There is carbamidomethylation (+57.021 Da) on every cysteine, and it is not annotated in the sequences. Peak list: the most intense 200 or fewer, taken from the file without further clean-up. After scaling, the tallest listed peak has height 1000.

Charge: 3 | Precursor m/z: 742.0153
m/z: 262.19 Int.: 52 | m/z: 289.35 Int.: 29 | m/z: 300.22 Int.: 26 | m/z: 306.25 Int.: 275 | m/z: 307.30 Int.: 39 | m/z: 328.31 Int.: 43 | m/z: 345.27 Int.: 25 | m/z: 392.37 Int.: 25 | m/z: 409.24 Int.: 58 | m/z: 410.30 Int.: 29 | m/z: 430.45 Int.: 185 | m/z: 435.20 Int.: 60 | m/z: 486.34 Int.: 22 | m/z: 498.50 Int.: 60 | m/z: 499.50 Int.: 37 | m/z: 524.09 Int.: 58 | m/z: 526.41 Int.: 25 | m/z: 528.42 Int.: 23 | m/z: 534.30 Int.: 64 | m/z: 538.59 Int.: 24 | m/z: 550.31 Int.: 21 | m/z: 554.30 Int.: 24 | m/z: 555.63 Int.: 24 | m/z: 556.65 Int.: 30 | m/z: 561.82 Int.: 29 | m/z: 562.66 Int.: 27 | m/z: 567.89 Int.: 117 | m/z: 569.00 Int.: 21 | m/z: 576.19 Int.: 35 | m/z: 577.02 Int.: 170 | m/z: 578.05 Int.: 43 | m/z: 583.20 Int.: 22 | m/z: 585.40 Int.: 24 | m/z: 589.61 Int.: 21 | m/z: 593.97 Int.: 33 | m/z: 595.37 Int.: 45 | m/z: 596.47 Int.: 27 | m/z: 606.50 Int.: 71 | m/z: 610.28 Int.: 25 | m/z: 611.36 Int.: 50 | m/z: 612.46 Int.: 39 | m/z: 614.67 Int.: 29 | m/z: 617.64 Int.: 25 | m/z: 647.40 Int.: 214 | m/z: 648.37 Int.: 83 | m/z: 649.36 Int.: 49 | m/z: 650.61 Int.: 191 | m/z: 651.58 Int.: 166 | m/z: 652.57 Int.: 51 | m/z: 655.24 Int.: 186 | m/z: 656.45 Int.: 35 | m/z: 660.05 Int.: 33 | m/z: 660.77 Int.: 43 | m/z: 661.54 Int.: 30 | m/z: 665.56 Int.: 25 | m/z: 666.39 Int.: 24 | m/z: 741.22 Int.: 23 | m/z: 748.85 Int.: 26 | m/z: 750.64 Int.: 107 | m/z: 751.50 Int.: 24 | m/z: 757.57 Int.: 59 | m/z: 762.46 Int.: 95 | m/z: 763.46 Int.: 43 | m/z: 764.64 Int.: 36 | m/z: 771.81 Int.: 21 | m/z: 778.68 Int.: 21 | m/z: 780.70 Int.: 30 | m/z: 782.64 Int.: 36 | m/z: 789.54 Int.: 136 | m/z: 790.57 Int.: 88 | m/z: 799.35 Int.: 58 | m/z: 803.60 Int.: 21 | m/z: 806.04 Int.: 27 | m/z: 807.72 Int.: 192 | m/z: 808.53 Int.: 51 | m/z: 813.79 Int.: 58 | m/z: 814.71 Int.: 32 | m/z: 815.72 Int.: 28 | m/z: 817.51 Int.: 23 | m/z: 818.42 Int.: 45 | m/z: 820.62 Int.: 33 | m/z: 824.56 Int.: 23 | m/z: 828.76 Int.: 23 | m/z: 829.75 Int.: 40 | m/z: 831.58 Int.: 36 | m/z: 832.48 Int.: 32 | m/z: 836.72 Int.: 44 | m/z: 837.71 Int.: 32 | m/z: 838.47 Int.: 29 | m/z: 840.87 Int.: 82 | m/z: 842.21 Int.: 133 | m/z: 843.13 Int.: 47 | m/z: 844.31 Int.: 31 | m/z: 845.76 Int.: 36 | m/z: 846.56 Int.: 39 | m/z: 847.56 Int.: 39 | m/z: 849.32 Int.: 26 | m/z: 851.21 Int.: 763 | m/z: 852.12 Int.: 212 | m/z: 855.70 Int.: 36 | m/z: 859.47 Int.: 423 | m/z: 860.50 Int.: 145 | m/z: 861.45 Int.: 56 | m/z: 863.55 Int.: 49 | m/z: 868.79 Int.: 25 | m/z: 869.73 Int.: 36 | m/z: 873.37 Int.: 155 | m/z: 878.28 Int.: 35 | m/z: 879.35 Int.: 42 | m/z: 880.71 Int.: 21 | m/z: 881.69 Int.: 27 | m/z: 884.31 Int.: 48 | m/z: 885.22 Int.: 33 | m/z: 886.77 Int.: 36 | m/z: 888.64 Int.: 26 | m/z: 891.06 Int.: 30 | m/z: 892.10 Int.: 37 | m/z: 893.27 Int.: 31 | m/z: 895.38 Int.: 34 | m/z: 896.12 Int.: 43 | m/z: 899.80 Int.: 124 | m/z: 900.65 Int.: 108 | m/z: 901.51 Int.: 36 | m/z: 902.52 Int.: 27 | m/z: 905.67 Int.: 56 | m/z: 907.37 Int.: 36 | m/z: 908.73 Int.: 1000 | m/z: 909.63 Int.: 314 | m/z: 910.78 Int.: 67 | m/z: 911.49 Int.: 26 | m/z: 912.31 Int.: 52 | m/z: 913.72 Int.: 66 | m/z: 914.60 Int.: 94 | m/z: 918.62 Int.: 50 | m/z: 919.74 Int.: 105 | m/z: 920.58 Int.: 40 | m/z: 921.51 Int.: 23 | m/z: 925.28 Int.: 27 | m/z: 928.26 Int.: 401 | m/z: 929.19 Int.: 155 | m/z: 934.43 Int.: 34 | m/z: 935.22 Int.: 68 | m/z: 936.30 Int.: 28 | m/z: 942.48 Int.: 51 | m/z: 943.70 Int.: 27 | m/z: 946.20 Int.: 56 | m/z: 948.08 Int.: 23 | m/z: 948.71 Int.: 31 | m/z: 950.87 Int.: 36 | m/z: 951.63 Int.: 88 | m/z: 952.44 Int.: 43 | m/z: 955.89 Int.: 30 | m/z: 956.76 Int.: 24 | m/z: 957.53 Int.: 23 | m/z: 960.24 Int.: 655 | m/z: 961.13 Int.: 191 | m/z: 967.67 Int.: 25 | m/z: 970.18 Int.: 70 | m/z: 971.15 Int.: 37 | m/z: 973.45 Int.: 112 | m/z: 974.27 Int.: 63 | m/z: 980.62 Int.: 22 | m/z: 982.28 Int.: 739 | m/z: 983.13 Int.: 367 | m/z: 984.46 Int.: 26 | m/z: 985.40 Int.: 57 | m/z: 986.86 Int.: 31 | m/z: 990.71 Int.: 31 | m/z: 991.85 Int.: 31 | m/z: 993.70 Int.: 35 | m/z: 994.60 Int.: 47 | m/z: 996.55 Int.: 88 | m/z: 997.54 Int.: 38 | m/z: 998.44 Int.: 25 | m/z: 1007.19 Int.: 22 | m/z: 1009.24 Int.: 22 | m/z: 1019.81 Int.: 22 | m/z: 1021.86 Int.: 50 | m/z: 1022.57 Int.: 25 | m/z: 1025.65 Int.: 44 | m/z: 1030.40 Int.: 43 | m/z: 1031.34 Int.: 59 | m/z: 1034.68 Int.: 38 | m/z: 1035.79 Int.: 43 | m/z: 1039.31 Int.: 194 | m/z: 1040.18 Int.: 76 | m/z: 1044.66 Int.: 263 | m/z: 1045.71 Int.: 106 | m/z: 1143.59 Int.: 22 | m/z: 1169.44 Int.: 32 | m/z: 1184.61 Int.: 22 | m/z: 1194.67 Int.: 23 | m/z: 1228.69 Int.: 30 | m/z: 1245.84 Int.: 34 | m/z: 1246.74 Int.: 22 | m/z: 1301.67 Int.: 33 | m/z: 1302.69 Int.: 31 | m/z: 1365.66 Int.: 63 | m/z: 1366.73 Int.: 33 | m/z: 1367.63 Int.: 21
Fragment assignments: 262.19 = b2+; 306.25 = y2+; 409.24 = b3+; 430.45 = y7++; 435.20 = y3+; 534.30 = y4+; 567.89 = y14+++ or y9-H2O++; 577.02 = y9++; 647.40 = y5+; 648.37 = y5+ M+1; 650.61 = y10++; 655.24 = y16+++; 750.64 = y12++; 762.46 = y6+; 763.46 = y6+ M+1; 789.54 = b13++; 807.72 = y13++; 851.21 = y14++; 859.47 = y7+; 860.50 = y7+ M+1; 908.73 = y15++; 960.24 = b16++; 982.28 = y16++; 996.55 = y8+; 997.54 = y8+ M+1; 1039.31 = y17++; 1365.66 = b11+; 1366.73 = b11+ M+1
Interpretation: M[Oxidation]NFDSNSLFRHPDIVEMR
Confidence in the match: high
Mods: oxidation on M1 | Elemental formula: C95H146N28O30S2 | Theoretical neutral mass: 2223.0201 Da | Mass error: +1.8 ppm | Intensity explained: 42% | Bonds covered: 15 of 17 | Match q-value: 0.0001 | Taxon: Bdellovibrio bacteriovorus | Stretches of unproven order: S7-L8, M17-R18

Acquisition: Recorded for this sample: organism: Bdellovibrio bacteriovorus; material: cells; extract: sucrose gradient top fraction (soluble cytosolic proteins); method: LTQ Orbitrap Velos, CID, 120 min stepped gradient. Protease: trypsin. Peptide fragmentation: CID. Fragment masses are of low resolution, good to about 0.5 m/z.